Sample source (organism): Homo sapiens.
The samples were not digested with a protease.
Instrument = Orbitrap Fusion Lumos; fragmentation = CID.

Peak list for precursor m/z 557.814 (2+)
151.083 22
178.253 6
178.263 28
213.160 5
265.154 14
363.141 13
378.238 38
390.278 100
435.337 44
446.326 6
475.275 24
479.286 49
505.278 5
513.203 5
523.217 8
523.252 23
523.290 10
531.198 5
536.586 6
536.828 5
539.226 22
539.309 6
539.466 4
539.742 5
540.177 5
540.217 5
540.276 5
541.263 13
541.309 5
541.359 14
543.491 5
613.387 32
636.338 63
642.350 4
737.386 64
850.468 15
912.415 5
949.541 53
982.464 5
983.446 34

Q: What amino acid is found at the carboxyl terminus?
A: Phenylalanine, symbol F.

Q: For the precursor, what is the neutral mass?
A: Take the m/z, subtract 1.00728, multiply what remains by 2, and you get 1113.613 Da.

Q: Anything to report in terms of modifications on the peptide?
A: No modification to report.

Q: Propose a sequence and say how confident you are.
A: VYPLYTIVF (0.99)

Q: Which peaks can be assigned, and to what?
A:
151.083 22 n/a
178.253 6 n/a
178.263 28 n/a
213.160 5 n/a
265.154 14 y2
363.141 13 n/a
378.238 38 y3
390.278 100 n/a
435.337 44 n/a
446.326 6 n/a
475.275 24 n/a
479.286 49 y4
505.278 5 n/a
513.203 5 n/a
523.217 8 n/a
523.252 23 n/a
523.290 10 n/a
531.198 5 n/a
536.586 6 n/a
536.828 5 n/a
539.226 22 n/a
539.309 6 n/a
539.466 4 n/a
539.742 5 n/a
540.177 5 n/a
540.217 5 n/a
540.276 5 n/a
541.263 13 n/a
541.309 5 n/a
541.359 14 n/a
543.491 5 n/a
613.387 32 n/a
636.338 63 b5
642.350 4 y5
737.386 64 b6
850.468 15 b7
912.415 5 n/a
949.541 53 b8
982.464 5 n/a
983.446 34 n/a

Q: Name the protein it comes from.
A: JNK1/MAPK8-associated membrane protein (JKAMP, Q9P055), residues 150 to 158.

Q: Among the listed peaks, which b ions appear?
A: b5, b6, b7 and b8.

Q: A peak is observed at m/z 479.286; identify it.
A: m/z 479.286: y4, the last 4 residues (TIVF), charge 1+.

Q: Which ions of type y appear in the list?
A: y2, y3, y4 and y5.